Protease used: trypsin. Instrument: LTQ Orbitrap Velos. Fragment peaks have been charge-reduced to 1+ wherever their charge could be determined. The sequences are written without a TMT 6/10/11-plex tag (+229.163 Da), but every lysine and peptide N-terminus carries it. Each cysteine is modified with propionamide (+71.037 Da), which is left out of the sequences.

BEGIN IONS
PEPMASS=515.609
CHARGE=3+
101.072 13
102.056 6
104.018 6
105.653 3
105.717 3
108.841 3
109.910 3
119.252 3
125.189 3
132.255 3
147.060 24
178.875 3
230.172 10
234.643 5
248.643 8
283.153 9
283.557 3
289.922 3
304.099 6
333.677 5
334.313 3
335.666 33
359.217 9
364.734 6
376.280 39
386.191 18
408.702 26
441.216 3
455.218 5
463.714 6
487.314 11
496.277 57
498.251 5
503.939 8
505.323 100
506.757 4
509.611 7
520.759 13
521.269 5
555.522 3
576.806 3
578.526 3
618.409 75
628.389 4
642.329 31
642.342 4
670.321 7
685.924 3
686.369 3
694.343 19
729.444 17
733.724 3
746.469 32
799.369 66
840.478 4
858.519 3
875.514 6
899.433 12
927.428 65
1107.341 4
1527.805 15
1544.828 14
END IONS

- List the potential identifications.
    EHCEQLEK - 0.99

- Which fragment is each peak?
  505.32 → y2
618.41 → y3
799.37 → b4
927.43 → b5
496.28 → b2
376.28 → y1
335.67 → b3^2
746.47 → y4
642.33 → a3
729.44 → y4-NH3
1544.83 → p
520.76 → b6^2
101.07 → immonium Q
899.43 → a5
487.31 → y2-H2O
230.17 → tag ion
359.22 → b1
248.64 → b2^2
670.32 → b3
509.61 → p-H2O^3
364.73 → y4-H2O^2
102.06 → immonium E
304.10 → CE internal
875.51 → y5
455.22 → b5-H2O^2

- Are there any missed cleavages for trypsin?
  None were missed.

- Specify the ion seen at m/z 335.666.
  The identity of the m/z 335.666 peak is b3^2: the first 3 residues (EHC), charge 2+.

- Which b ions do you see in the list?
  b1, b2, b3, b4, b5 and b6.